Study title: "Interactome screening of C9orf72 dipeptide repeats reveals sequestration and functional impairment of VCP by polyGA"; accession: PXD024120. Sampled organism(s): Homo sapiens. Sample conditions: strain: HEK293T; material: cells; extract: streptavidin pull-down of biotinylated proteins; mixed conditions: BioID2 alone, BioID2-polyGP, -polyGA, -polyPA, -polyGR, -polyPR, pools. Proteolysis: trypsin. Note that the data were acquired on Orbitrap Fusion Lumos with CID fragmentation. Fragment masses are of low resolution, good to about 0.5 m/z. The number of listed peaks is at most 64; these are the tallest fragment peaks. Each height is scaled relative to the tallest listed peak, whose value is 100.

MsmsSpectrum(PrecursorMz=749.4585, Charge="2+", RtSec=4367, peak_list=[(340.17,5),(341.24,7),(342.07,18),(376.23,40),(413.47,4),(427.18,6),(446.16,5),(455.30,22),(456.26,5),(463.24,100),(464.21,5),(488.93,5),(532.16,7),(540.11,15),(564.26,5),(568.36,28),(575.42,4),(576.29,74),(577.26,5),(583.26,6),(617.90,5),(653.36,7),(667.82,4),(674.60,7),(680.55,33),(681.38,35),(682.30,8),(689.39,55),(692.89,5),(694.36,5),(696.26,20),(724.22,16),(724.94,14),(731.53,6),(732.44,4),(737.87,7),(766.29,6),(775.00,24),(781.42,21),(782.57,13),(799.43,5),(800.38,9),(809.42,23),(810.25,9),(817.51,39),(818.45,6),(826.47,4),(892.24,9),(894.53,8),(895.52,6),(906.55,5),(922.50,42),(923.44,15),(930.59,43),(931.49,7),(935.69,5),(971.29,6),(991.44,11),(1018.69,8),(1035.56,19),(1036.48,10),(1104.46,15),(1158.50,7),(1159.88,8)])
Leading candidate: IPEDILQLLSK[TMT6plex] [very strong, 99%]
Modified residues: a TMT 6/10/11-plex tag on K11 | Explained intensity: 67% | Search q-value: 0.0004 | Species: Homo sapiens | Neutral mass: 1496.902 Da | Residues the ladder does not order: P2-E3
Identified fragments: y1 = 376.23, y2 = 463.24, y3 = 576.29, y4 = 689.39, y5 = 817.51, y6 = 930.59, y10^2+ = 692.89, b3 = 340.17, b4 = 455.30, b5 = 568.36, b6 = 681.38, b7 = 809.42, b8 = 922.50, b9 = 1035.56, y2-NH3 = 446.16, y5-H2O = 799.43, a4 = 427.18, a6 = 653.36, a7 = 781.42, a8 = 894.53, b4 M+1 = 456.26, y2 M+1 = 464.21, y3 M+1 = 577.26, b6 M+1 = 682.30, b7 M+1 = 810.25, y5 M+1 = 818.45, b8 M+1 = 923.44, y6 M+1 = 931.49, b9 M+1 = 1036.48